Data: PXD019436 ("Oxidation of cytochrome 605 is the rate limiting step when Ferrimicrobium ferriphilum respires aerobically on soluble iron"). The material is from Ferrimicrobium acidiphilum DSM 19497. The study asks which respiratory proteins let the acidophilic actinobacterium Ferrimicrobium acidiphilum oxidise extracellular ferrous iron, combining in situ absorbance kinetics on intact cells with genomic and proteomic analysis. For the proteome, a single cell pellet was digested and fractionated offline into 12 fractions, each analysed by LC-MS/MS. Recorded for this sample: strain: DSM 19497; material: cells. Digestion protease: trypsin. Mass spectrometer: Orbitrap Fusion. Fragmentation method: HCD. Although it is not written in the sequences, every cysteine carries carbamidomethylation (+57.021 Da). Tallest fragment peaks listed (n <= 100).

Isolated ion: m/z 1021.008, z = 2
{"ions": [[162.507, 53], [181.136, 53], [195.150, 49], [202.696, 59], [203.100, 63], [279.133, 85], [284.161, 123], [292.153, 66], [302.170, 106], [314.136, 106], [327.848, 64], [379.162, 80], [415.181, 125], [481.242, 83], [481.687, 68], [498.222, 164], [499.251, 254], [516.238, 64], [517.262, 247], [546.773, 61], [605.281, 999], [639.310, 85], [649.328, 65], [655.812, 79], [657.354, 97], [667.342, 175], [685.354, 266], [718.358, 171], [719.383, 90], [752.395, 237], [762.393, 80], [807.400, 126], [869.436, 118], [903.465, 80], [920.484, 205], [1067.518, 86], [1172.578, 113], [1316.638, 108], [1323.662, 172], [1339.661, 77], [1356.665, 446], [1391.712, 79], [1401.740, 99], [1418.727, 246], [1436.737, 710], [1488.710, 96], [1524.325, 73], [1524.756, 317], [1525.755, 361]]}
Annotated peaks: 292.15 [y3 +TTA], 605.28 [y6 +PDT], 718.36 [y7 +L], 1172.58 [y12], 1356.67 [y14 +PS], 1524.76 [y16 +PA], 302.17 [b3 +TSL], 517.26 [b5 +SQ], 685.35 [b7 +PA], 869.44 [b9 +PS], 1323.66 [b14], 1436.74 [b15 +L], 284.16 [b3-H2O], 499.25 [b5-H2O], 667.34 [b7-H2O], 1418.73 [b15-H2O], 657.35 [a7], 314.14 [internal-PDT], 415.18 [internal-PDTT], 1525.76 [y16 isotope]
Sequence: TSLSQPAPSPTAANLPDTTTA
Estimated confidence: 90%
Elemental formula: C86H141N23O34 | Theoretical neutral mass: 2040.0011 Da | Bonds covered: 7 of 20 | From protein: Periplasmic oligopeptide-binding protein (oppA, A0A0D8FXN5) | Species: Ferrimicrobium acidiphilum